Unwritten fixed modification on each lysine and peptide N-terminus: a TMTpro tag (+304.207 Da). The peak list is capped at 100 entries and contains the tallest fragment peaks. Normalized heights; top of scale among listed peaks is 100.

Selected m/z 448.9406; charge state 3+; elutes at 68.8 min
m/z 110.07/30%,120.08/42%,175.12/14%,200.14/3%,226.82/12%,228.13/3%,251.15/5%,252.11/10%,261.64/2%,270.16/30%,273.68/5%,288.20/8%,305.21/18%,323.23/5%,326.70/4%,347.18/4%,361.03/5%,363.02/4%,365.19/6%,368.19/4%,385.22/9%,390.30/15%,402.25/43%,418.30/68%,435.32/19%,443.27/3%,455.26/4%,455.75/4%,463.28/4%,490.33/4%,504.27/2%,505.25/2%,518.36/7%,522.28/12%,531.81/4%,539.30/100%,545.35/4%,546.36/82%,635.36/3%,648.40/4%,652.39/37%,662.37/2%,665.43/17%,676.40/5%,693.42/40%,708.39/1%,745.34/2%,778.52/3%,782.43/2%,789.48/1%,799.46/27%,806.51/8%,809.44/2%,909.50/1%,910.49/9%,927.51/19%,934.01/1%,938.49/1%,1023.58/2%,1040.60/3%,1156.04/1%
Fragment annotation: 539.30 = y4, 546.36 = b2, 418.30 = b1, 402.25 = y3, 120.08 = imm. F, 693.42 = b3, 652.39 = y5, 270.16 = y4^2, 110.07 = imm. H, 799.46 = y6, 927.51 = y7, 305.21 = tag ion, 665.43 = a3, 390.30 = a1, 175.12 = y1, 522.28 = y4-NH3, 252.11 = int HN, 385.22 = y3-NH3, 910.49 = y7-NH3, 288.20 = y2, 806.51 = b4, 518.36 = a2, 365.19 = int LHN, 251.15 = int LH, 676.40 = b3-NH3, 463.28 = b5-H2O^2, 455.75 = y7-NH3^2, 326.70 = y5^2, 228.13 = int NL, 200.14 = int NL-CO, 443.27 = precursor-NH3^3, 778.52 = a4, 635.36 = y5-NH3, 782.43 = y6-NH3, 261.64 = y4-NH3^2, 789.48 = b4-NH3
Sequences that fit:
1. LQFLHNLR (firm)
Modified residues: only the fixed ones | Monoisotopic mass: 1343.7998 Da | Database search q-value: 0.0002 | Protein: HAS ABC exporter outer membrane component (has, Q6MKZ8) | Residues: 145-152 | Taxon: Bdellovibrio bacteriovorus | Observed mass: 1343.800 Da | Order not shown by the fragments: none

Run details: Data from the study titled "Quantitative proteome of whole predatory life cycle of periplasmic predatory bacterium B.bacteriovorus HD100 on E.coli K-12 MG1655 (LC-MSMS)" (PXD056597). The analysed material came from Bdellovibrio bacteriovorus HD100. Experimental condition: strain: HD100 and K-12 MG1655; material: cell pellet; genotype: wild type; medium: Ca/HEPES buffer. Proteolysis was carried out with trypsin. Tandem mass spectra were obtained on Orbitrap Fusion Lumos.